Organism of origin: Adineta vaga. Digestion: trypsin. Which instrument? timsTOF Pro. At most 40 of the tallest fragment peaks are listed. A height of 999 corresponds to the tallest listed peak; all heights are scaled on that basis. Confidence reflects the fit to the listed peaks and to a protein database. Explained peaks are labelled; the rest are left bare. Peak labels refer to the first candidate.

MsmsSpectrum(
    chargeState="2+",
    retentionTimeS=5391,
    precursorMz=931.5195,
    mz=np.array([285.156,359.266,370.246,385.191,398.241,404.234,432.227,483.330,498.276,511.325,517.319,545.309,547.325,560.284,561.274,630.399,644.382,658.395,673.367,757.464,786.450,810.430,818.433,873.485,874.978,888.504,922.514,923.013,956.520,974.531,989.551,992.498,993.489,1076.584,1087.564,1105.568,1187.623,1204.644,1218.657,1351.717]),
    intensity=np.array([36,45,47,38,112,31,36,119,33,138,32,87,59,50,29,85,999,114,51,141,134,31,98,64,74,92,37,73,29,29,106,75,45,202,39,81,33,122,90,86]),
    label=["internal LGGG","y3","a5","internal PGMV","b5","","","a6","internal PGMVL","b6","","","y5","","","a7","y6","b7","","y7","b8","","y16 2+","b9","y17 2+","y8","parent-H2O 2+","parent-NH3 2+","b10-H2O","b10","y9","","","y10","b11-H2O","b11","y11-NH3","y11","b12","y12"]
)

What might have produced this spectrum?
#1 ILGGGLFQSTMIPGMVLK (very high, 99%)